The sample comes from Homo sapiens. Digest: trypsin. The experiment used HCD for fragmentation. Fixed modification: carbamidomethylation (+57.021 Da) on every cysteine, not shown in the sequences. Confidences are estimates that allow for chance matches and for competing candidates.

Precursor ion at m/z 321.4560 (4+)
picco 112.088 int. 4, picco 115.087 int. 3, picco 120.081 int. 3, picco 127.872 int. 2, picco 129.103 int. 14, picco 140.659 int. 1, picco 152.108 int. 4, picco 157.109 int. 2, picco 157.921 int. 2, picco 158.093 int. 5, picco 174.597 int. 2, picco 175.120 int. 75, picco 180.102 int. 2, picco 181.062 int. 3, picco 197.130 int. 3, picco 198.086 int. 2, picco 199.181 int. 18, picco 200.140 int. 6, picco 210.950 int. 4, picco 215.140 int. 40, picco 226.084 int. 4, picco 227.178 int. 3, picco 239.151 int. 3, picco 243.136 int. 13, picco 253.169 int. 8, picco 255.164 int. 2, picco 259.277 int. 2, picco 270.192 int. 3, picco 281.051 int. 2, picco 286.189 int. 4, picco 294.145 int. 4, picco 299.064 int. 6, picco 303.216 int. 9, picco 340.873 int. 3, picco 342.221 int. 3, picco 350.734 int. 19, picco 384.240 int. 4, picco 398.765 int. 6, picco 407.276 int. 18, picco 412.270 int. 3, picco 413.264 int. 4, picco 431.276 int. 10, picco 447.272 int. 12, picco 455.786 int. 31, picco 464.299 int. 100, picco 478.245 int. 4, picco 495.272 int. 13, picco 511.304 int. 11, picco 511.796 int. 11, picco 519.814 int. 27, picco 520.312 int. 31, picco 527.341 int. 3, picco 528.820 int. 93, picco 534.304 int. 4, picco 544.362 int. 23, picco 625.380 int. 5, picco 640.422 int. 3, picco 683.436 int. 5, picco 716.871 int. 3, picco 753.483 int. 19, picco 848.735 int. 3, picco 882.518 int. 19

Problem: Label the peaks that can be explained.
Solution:
y1 175.120
y2 303.216
y3 431.276
y4 544.362
y5++ 350.734
y6++ 407.276
y7++ 464.299
y8++ 528.820
b2 227.178
y1-H2O 157.109
y1-NH3 158.093
y2-NH3 286.189
y3-H2O 413.264
y4-NH3 527.341
y5-NH3 683.436
y5-NH3++ 342.221
y6-NH3++ 398.765
y7-NH3++ 455.786
y8-H2O++ 519.814
y8-NH3++ 520.312
a2 199.181
LE-CO internal 215.140
LE internal 243.136
LR internal 270.192
NLR internal 384.240
immonium R-NH3 112.088

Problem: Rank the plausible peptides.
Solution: ILENLRLQKR 99%

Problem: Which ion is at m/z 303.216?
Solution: It is y2 at m/z 303.216: the last 2 residues (KR), charge 1+.

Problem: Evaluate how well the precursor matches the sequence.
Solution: The error is +5.3 ppm relative to the theoretical m/z of 321.4543.

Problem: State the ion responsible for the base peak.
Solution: The peak at m/z 464.299 is y7++: the last 7 residues (NLRLQKR), charge 2+.